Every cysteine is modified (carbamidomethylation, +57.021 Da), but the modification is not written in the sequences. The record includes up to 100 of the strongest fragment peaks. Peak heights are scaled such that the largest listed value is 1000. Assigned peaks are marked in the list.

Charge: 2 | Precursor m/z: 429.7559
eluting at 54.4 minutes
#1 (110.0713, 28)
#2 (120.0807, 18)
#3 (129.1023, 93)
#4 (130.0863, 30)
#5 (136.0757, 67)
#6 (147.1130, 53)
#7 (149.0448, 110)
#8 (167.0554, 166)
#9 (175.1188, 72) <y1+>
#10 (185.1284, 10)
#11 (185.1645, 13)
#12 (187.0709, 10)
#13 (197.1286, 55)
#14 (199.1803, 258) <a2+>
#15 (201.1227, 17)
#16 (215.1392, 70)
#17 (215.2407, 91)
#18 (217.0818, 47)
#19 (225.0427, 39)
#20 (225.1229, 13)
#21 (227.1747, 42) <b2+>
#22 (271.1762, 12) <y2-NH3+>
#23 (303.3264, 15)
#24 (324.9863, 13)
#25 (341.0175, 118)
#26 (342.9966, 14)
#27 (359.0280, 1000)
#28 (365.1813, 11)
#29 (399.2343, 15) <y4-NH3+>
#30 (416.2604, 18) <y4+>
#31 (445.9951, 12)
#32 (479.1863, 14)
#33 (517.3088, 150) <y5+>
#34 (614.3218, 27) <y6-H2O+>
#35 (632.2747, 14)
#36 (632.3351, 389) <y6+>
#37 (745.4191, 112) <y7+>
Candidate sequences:
  IIDTAGIR (98%)
PTMs: none
Molecular formula: C37H67N11O12
Calculated monoisotopic mass: 857.4971 Da
Precursor mass error: +0.2 ppm
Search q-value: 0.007
Source protein: tRNA modification GTPase MnmE (mnmE, B9L9D9)
Neutral mass: 857.497 Da
Order taken from the database: A5-I7

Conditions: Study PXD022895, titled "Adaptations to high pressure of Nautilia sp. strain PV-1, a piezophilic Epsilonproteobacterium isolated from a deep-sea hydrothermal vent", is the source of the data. This sample is of Nautilia sp. PV-1 origin. Experimental condition: strain: PV-1; material: cells; genome: NZ_CP026530. The enzyme used for digestion was trypsin. The spectra were recorded on Q Exactive HF.